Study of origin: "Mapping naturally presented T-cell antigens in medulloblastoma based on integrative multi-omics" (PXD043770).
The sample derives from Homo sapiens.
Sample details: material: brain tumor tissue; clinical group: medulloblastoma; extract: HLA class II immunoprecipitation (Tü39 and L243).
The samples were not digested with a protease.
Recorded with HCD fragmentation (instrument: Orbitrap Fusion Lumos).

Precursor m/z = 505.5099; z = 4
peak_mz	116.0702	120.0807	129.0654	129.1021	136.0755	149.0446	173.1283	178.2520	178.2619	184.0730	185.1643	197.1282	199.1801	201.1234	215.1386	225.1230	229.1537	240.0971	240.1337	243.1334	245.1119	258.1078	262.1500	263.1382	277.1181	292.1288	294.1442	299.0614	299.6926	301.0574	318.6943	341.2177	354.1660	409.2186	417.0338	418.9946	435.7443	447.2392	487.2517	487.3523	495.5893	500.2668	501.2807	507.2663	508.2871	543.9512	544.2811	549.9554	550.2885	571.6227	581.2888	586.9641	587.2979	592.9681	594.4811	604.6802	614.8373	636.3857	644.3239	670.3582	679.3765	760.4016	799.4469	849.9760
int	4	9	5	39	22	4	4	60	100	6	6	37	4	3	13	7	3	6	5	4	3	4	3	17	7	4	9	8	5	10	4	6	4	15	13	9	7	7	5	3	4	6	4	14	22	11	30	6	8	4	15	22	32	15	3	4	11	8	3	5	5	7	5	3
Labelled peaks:
262.1500  y2 +SR
409.2186  y3 +F
508.2871  y4 +V
636.3857  y5 +K
318.6943  y5^2
799.4469  y6 +Y
435.7443  y7^2 +A
500.2668  y8^2 +E
614.8373  y10^2 +KT
760.4016  y12^2 +YQ
507.2663  y12^3
549.9554  y13^3 +Q
592.9681  y14^3 +E
243.1334  b2 +EL
670.3582  y11-NH3^2
225.1230  b2-H2O
354.1660  b3-H2O
215.1386  a2
487.2517  internal QKTE
120.0807  immonium F
136.0755  immonium Y
550.2885  y13^3 isotope
Match: ELEQYQKTEAYKVFSR
Assignment confidence: 0.99
Mods: none; Calculated mass: 2018.0109 Da; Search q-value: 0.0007; Protein: High mobility group protein 20A (HMG20A, Q9NP66); Position in protein: 166-181; Observed mass: 2018.010 Da